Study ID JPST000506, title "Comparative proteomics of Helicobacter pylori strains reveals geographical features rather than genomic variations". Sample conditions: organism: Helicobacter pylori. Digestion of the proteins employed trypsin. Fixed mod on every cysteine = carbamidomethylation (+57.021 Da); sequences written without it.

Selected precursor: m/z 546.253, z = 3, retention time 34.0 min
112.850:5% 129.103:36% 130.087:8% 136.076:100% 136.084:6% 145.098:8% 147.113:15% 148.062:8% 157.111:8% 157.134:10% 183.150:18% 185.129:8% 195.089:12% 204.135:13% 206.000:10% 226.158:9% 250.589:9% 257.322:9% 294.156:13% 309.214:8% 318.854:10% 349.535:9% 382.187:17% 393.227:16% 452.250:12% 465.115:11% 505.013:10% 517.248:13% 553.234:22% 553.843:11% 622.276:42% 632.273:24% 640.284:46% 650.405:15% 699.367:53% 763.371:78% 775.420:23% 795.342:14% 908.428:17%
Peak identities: 147.113 (y1) | 204.135 (y2) | 553.234 (y5) | 763.371 (y7) | 382.187 (y7++) | 195.089 (b2) | 294.156 (b3) | 393.227 (b4) | 640.284 (b6) | 129.103 (y1-H2O) | 130.087 (y1-NH3) | 699.367 (y7-CH4SO) | 622.276 (b6-H2O) | 136.076 (Y immonium)
First choice: GHVVCSYAPLM(ox)SDGK - 0.99
Formula: C69H109N19O23S2 | Calculated mass: 1635.7385 Da | Bonds covered: 8 of 14 | Cleavage: one end was not made by the enzyme | Order not shown by the fragments: G1-H2, C5-S6, Y7-A8, P9-L10, M11-D13